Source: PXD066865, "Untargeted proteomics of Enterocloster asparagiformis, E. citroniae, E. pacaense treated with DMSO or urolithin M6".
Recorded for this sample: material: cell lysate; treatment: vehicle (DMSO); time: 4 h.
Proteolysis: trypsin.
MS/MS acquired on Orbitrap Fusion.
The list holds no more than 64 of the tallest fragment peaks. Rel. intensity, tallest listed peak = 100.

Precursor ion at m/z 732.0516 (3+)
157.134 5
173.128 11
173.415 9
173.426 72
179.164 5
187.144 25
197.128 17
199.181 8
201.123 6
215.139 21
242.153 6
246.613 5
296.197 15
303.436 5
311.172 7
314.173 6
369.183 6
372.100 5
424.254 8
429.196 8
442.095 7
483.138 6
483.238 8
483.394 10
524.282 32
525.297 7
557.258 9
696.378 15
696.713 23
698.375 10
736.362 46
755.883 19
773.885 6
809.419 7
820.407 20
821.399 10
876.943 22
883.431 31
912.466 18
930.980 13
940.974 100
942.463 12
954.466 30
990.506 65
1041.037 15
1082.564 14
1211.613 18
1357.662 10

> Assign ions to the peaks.
- y4, 524.28
- y6 +PD, 736.36
- y7 +F, 883.43
- y8 +A, 954.47
- y9 +K, 1082.56
- y10 +E, 1211.61
- y12++ +AI, 698.38
- y13++ +D, 755.88
- y14++ +E, 820.41
- y15++ +I, 876.94
- y16++ +A, 912.47
- y17++ +G, 940.97
- y18++ +V, 990.51
- y19++ +T, 1041.04
- b2 +LT, 215.14
- b2-H2O, 197.13
- b3-H2O, 296.20
- b5-H2O, 424.25
- a2, 187.14
- internal-TV-CO, 173.13
- internal-TV, 201.12
- internal-AIE, 314.17
- internal-AIED, 429.20

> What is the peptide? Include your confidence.
LTVGAIEDAIEKAFPDYSVR 99%

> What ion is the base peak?
m/z 940.974 is assigned as y17++, that is, the last 17 residues (GAIEDAIEKAFPDYSVR), charge 2+.

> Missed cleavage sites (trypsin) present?
Yes; the enzyme missed 1, after K12.